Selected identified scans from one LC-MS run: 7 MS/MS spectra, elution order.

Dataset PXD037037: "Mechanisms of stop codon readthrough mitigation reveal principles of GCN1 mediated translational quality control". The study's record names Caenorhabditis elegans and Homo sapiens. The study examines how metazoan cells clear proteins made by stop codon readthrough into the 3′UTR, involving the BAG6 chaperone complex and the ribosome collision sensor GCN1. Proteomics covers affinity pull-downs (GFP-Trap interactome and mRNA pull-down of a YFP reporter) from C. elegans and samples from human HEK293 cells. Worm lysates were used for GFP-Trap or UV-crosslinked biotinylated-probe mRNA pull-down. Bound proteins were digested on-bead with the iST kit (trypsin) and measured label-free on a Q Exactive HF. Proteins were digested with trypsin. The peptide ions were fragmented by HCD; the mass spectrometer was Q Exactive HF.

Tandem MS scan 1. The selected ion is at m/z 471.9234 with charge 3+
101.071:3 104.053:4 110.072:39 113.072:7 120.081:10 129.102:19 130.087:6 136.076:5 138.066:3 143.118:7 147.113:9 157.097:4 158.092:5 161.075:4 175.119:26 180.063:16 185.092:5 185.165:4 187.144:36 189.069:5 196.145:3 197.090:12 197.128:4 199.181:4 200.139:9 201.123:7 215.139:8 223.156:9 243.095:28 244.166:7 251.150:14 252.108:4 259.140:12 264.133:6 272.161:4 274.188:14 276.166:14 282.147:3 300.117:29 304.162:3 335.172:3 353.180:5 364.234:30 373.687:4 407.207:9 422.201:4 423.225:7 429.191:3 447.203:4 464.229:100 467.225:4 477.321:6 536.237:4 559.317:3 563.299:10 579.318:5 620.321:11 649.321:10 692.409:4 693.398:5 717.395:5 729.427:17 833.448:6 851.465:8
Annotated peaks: y1 = 175.119; y2 = 276.166; y3 = 407.207; y4 = 464.229; y5 = 563.299; y6 = 620.321; b3 = 364.234; b4 = 477.321; b6 = 693.398; b8 = 851.465; y1-NH3 = 158.092; y2-NH3 = 259.140; y4-NH3 = 447.203; b8-H2O = 833.448; a2 = 199.181; int GV-CO = 129.102; int GV = 157.097; int GM-CO = 161.075; int IT-CO = 187.144; int GM = 189.069; int IT-H2O = 197.128; int IT = 215.139; int LH-CO = 223.156; int LH = 251.150; int HITD = 467.225; immonium M = 104.053; immonium H = 110.072
Proposed sequence: LLHITDTGVGMTR (prob. 0.99)
Explained intensity: 59%

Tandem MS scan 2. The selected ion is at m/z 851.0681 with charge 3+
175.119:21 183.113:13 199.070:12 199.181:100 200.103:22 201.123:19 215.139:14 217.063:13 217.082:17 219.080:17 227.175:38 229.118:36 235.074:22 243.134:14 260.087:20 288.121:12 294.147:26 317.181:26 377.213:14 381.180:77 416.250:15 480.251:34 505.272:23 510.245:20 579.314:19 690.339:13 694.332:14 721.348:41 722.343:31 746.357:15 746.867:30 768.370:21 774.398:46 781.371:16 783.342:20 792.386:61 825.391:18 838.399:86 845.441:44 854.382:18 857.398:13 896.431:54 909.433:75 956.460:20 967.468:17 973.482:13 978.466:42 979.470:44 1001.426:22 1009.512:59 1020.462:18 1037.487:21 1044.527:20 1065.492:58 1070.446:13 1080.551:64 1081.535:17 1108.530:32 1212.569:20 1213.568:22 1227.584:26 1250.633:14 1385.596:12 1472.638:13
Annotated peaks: y2 = 294.147; y3 = 381.180; y4 = 480.251; y5 = 579.314; y7 = 781.371; y8 = 838.399; y9 = 909.433; y10 = 1037.487; y11 = 1108.530; b2 = 227.175; b7 = 768.370; b8 = 825.391; b9 = 896.431; b10 = 1009.512; b11 = 1080.551; b12 = 1227.584; b17++ = 857.398; y3-CH4SO = 317.181; y4-CH4SO = 416.250; y8-CH4SO = 774.398; y9-CH4SO = 845.441; y10-NH3 = 1020.462; y10-H2O++ = 510.245; y11-CH4SO = 1044.527; a2 = 199.181; int IS-H2O = 183.113; int SE-H2O = 199.070; int AQ = 200.103; int IS = 201.123; int M[Oxidation]S-H2O = 217.063; int SE = 217.082; int AM[Oxidation] = 219.080; int M[Oxidation]S = 235.074; int GSD = 260.087; int SEA = 288.121
Proposed sequence: LISGEHMGALAM[Oxidation]SEAQAGSDVVSM[Oxidation]K (prob. 0.99)
Explained intensity: 62%

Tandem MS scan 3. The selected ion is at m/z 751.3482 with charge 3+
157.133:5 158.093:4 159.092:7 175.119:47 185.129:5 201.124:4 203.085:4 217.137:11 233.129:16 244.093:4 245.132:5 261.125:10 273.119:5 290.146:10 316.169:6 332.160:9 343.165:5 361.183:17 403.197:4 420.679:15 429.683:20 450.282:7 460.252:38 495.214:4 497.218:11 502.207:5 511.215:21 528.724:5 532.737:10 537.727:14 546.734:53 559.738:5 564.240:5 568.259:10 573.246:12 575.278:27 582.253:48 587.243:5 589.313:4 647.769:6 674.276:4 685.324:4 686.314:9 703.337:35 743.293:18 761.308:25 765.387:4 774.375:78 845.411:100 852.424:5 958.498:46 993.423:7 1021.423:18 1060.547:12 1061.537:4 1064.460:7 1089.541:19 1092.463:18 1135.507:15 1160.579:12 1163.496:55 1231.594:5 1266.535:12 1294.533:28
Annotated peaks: y1 = 175.119; y2 = 290.146; y3 = 361.183; y4 = 460.252; y5 = 575.278; y6 = 703.337; y7 = 774.375; y8 = 845.411; y9 = 958.498; y10 = 1089.541; y11 = 1160.579; b5 = 587.243; b6 = 674.276; b7 = 761.308; b8++ = 429.683; b9 = 1021.423; b9++ = 511.215; b10 = 1092.463; b10++ = 546.734; b11 = 1163.496; b11++ = 582.253; b12 = 1294.533; b12++ = 647.769; y1-NH3 = 158.093; y2-NH3 = 273.119; y6-H2O = 685.324; y6-NH3 = 686.314; y6-H2O++ = 343.165; b7-H2O = 743.293; b8-H2O++ = 420.679; b9-H2O++ = 502.207; b10-H2O++ = 537.727; b11-H2O++ = 573.246; a9 = 993.423; a10 = 1064.460; a11 = 1135.507; a12 = 1266.535; int LA-CO = 157.133; int LA = 185.129; int AM = 203.085; int ML-CO = 217.137; int PY-CO = 233.129; int QD = 244.093; int ML = 245.132; int PY = 261.125; int AML = 316.169; int PYA = 332.160; int PYAA = 403.197
Proposed sequence: ADRDESSPYAAMLAAQDVADR (prob. 0.99)
Explained intensity: 90%

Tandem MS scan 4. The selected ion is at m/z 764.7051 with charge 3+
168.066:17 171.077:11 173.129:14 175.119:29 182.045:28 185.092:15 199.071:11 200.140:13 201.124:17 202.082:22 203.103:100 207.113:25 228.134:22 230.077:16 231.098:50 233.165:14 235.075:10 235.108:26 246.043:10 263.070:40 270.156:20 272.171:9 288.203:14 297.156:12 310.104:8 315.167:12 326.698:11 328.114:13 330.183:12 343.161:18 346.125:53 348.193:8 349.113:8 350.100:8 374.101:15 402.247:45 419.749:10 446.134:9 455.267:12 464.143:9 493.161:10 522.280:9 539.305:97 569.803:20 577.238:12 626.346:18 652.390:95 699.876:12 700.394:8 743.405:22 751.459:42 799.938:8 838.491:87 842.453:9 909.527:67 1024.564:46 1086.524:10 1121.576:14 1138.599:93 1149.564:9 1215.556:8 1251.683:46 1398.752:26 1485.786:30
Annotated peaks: y1 = 175.119; y2 = 288.203; y3 = 402.247; y4 = 539.305; y4++ = 270.156; y5 = 652.390; y5++ = 326.698; y6 = 751.459; y7 = 838.491; y7++ = 419.749; y8 = 909.527; y8++ = 455.267; y9 = 1024.564; y10 = 1138.599; y10++ = 569.803; y11 = 1251.683; y11++ = 626.346; y12 = 1398.752; y12++ = 699.876; y13 = 1485.786; y14++ = 799.938; b2 = 231.098; b3 = 346.125; b4 = 493.161; y4-NH3 = 522.280; y10-NH3 = 1121.576; b3-H2O = 328.114; a2 = 203.103; int LS-CO = 173.129; int NL-CO = 200.140; int LS = 201.124; int SN = 202.082; int SF-CO = 207.113; int NL = 228.134; int ND = 230.077; int M[Oxidation]S = 235.075; int SF = 235.108; int DM[Oxidation] = 263.070; int SNL-H2O = 297.156; int SNL = 315.167; int LSF-H2O = 330.183; int LND = 343.161; int LSF = 348.193; int DM[Oxidation]S = 350.100; int DM[Oxidation]SN = 464.143
Proposed sequence: TEDM[Oxidation]SNLSFLNDASVLHNLR (prob. 0.99)
Explained intensity: 85%

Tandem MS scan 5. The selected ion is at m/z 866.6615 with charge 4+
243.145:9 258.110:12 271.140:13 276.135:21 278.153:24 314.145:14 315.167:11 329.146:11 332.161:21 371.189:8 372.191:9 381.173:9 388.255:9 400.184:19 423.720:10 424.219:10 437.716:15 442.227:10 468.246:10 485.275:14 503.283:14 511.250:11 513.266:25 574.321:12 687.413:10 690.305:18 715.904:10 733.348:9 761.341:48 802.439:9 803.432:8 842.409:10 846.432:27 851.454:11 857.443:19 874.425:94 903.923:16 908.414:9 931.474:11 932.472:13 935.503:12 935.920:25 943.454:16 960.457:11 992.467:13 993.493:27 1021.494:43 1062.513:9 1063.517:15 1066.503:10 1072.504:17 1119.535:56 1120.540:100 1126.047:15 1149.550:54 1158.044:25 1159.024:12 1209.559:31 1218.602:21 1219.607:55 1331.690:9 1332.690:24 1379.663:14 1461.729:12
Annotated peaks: y2 = 278.153; y7 = 842.409; y8 = 943.454; y9 = 1072.504; y10 = 1209.559; y12 = 1379.663; y17++ = 935.920; y18++ = 992.467; y21++ = 1158.044; b5 = 690.305; b6 = 761.341; b6++ = 381.173; b7 = 874.425; b7++ = 437.716; b8 = 1021.494; b8++ = 511.250; b9 = 1149.550; y17-CH4SO++ = 903.923; y18-CH4SO++ = 960.457; y21-CH4SO++ = 1126.047; a6 = 733.348; a7 = 846.432; a8 = 993.493; int FQ = 276.135; int NSI = 315.167; int PSF = 332.161
Proposed sequence: FRC[Carbamidomethyl]PEALFQPSFLGM[Oxidation]ESAGIHETSYNSIMK (prob. 0.90)
Explained intensity: 49%

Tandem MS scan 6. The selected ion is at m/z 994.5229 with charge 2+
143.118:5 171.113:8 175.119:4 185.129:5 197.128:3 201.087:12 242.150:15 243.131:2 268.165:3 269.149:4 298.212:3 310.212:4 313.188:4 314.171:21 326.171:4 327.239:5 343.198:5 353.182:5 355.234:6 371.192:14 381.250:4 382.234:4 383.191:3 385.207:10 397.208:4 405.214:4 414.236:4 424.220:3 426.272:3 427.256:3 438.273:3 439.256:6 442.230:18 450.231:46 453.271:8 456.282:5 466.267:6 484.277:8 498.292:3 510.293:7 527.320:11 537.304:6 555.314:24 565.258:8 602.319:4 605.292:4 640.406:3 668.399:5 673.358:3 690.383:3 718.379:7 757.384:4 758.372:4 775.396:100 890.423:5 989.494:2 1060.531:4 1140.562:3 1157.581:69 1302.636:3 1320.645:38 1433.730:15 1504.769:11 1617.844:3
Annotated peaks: y1 = 175.119; y4 = 450.231; y5 = 565.258; y7 = 775.396; y8 = 890.423; y9 = 989.494; y10 = 1060.531; y11 = 1157.581; y12 = 1320.645; y13 = 1433.730; y14 = 1504.769; y15 = 1617.844; b2 = 171.113; b3 = 242.150; b4 = 371.192; b5 = 484.277; b6 = 555.314; b7 = 668.399; y7-H2O = 757.384; y7-NH3 = 758.372; y11-NH3 = 1140.562; y12-H2O = 1302.636; b4-H2O = 353.182; b5-H2O = 466.267; b6-H2O = 537.304; a2 = 143.118; a4 = 343.198; a5 = 456.282; a6 = 527.320; a7 = 640.406; int IA = 185.129; int AE = 201.087; int PAV = 268.165; int LAI = 298.212; int IAE = 314.171; int DPL = 326.171; int PAVD = 383.191; int AELA = 385.207; int IAEL = 427.256
Proposed sequence: GIAELAIYPAVDPLDSTSR (prob. 0.99)
Explained intensity: 81%

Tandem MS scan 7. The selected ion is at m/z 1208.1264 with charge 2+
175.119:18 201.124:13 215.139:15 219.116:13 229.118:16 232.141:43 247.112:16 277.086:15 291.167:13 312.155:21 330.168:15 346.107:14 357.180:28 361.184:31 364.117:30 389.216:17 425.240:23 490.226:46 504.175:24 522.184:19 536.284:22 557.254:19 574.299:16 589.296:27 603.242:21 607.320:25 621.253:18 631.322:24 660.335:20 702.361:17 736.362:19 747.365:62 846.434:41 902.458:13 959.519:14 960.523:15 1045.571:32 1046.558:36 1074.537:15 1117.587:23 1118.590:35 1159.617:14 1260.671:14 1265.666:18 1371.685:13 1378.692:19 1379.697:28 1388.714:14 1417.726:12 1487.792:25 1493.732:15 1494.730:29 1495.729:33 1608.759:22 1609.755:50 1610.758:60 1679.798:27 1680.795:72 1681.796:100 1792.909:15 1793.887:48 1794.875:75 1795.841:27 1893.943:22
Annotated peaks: y4 = 389.216; y5 = 536.284; y6 = 607.320; y7 = 736.362; y10 = 1045.571; y11 = 1159.617; y12 = 1260.671; y13 = 1388.714; y14 = 1487.792; b2 = 229.118; b3 = 330.168; y13-NH3 = 1371.685; b3-H2O = 312.155; b4-H2O = 425.240; a2 = 201.124
Proposed sequence: EVTLEDQIVQTNPVLEAFGNAK (prob. 0.99)
Explained intensity: 17%
Likely also present: SASEM[Oxidation]VLADDNFASIVSAVEEGR (2+), giving y1 = 175.119; y2 = 232.141; y3 = 361.184; y4 = 490.226; y5 = 589.296; b6 = 621.253; y6 = 660.335; y7 = 747.365; y8 = 846.434; y9 = 959.519; y10 = 1046.558; y11 = 1117.587; y13 = 1378.692; y14 = 1493.732; y15 = 1608.759; y16 = 1679.798